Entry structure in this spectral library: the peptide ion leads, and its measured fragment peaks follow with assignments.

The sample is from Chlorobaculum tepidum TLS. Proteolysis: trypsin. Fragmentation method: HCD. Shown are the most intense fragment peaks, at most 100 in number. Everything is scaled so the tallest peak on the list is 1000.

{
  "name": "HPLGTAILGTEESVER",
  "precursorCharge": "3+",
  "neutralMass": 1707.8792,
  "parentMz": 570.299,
  "ions": [[180.521, 31], [183.113, 33], [183.149, 33], [185.128, 184], [197.129, 52], [199.180, 47], [201.123, 52], [203.066, 34], [209.139, 46], [215.139, 51], [217.082, 59], [217.136, 237], [218.150, 59], [221.128, 49], [227.175, 49], [230.415, 36], [233.131, 124], [235.081, 40], [235.119, 193, "b2"], [237.123, 45, "y4-17^2"], [237.135, 34], [242.149, 134], [254.150, 54], [261.127, 36], [286.104, 53], [295.676, 34], [304.161, 52, "y2"], [317.218, 52], [322.186, 68], [330.192, 59, "b3-18"], [331.667, 63], [339.168, 33], [343.196, 40, "LGTA internal"], [347.665, 34], [359.384, 34], [360.197, 37], [360.223, 50], [396.191, 48], [402.245, 40, "b8^2"], [403.229, 56, "y3"], [430.302, 57], [435.272, 116], [444.707, 55, "y8-18^2"], [458.229, 35], [473.283, 210], [490.262, 158, "y4"], [506.268, 42, "b5"], [512.944, 38], [539.769, 58], [543.776, 35], [548.354, 47], [549.314, 38, "a6"], [552.350, 73], [553.333, 60, "PLGTAI internal"], [559.298, 157, "b6-18"], [577.309, 300, "b6"], [588.310, 226], [617.297, 37], [619.304, 291, "y5"], [628.338, 73], [632.953, 35], [635.387, 109], [644.390, 87], [648.291, 36], [662.396, 74, "a7"], [672.382, 140, "b7-18"], [672.435, 72], [674.811, 43], [678.400, 47], [690.393, 343, "b7"], [741.424, 53], [748.347, 151, "y6"], [751.372, 470], [764.432, 65], [785.462, 41, "b8-18"], [835.493, 61], [849.396, 118, "y7"], [851.461, 67], [888.405, 191, "y8-18"], [894.475, 177], [898.444, 144], [906.415, 435, "y8"], [907.891, 35], [913.509, 113], [914.464, 102], [955.462, 1000], [981.505, 59], [1001.490, 121, "y9-18"], [1002.057, 43], [1019.502, 98, "y9"], [1020.493, 55], [1023.550, 45]]
}
Confidence: secure